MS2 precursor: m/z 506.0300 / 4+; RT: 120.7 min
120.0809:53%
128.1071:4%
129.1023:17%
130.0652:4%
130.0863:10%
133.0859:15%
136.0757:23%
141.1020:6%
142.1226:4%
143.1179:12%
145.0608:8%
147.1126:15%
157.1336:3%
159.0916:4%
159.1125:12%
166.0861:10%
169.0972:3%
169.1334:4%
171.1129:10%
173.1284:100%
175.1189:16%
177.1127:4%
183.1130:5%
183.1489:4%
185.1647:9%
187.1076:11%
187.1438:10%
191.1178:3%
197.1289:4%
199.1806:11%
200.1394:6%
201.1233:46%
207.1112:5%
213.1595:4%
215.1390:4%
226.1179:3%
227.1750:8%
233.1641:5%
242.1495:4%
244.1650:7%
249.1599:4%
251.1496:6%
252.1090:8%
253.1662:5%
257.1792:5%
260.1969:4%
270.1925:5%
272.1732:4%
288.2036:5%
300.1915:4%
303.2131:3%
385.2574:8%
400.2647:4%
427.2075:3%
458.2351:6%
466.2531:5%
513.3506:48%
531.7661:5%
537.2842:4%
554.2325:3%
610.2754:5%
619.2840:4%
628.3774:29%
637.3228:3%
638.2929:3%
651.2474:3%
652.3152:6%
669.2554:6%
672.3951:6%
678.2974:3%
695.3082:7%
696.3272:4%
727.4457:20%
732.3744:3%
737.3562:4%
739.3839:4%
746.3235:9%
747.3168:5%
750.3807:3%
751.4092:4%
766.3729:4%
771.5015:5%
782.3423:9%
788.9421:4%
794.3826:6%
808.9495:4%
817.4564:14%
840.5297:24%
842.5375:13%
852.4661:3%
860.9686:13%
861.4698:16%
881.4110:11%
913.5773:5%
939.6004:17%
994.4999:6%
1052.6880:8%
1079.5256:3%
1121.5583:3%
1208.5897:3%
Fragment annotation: 147.1126 -> y1 | 244.1650 -> y2 | 400.2647 -> y3 | 513.3506 -> y4 | 257.1792 -> y4^2 | 628.3774 -> y5 | 727.4457 -> y6 | 840.5297 -> y7 | 939.6004 -> y8 | 1052.6880 -> y9 | 788.9421 -> y14^2 | 817.4564 -> y15^2 | 860.9686 -> y16^2 | 201.1233 -> b2 | 300.1915 -> b3 | 129.1023 -> y1-H2O | 130.0863 -> y1-NH3 | 183.1130 -> b2-H2O | 173.1284 -> a2 | 145.0608 -> internal SG | 159.1125 -> internal VS-CO | 169.0972 -> internal VS-H2O | 185.1647 -> internal LV-CO | 187.1076 -> internal VS | 213.1595 -> internal LV | 251.1496 -> internal HL | 252.1090 -> internal NH | 270.1925 -> internal LR | 861.4698 -> y16^2 isotope
Match: SLVSGGTDNHLVLVDLRPK as its M+1 isotope
ID confidence: probable, 85%
Alternative assignments: SLVSGGTDN(deam)HLVLVDLRPK [outside chance, 5%]
The extra dalton could be deamidation or an isotope peak.
Modifications: none
Bond coverage: 13 of 18
From protein: Serine hydroxymethyltransferase, mitochondrial (SHMT2, P34897)
Protein positions: 371-389
Species: Homo sapiens
Neutral mass: 2020.091 Da (M+1 peak)

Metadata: The sample analysed here came from Homo sapiens. Precursors were fragmented using HCD.